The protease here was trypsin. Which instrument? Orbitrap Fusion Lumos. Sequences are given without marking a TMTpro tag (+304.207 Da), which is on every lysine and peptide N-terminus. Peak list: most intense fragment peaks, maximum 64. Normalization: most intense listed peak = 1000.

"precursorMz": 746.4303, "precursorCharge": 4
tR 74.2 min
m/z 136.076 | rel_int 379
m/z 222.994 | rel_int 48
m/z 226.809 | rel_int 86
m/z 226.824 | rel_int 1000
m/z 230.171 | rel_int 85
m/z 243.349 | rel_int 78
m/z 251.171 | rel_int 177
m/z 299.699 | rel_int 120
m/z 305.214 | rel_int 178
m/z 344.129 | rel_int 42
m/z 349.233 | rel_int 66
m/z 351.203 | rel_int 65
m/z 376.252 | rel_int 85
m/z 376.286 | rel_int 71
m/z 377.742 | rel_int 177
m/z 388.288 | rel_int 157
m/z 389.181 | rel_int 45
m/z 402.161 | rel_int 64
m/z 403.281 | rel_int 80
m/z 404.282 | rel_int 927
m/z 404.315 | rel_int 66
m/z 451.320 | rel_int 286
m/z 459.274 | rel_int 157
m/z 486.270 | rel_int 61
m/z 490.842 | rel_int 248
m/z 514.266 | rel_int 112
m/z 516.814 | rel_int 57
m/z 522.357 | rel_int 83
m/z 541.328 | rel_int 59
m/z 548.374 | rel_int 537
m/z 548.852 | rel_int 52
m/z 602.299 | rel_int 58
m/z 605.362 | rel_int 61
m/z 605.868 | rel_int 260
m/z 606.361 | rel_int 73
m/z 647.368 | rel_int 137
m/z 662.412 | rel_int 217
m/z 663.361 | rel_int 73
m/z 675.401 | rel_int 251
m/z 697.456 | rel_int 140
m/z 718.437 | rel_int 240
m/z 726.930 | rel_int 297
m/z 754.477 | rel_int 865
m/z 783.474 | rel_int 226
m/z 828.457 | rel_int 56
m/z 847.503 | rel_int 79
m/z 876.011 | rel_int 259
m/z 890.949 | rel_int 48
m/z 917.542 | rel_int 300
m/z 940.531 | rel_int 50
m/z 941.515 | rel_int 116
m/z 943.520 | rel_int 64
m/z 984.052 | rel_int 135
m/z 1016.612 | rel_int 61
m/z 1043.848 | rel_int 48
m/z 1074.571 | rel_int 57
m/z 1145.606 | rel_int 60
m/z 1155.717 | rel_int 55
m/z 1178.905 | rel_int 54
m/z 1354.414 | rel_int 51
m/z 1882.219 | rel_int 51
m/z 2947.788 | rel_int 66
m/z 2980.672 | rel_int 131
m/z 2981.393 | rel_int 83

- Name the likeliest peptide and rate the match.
  VPPVGYVSEGQLEIDDKPK [0.99]

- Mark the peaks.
  imm Y 136.076; whole tag 305.214; int(PPVG) 351.203; a1 376.286; int(SEGQ) 402.161; b1 404.282; y1 451.320; y3²⁺ 490.842; int(PPVGY) 514.266; y2 548.374; y5²⁺ 605.868; y6²⁺ 662.412; int(DDK) 663.361; b4 697.456; y7²⁺ 726.930; b5 754.477; y8²⁺ 783.474; y9²⁺ 847.503; y10²⁺ 876.011; b6 917.542; y11²⁺ 940.531; y12²⁺ 984.052; b7 1016.612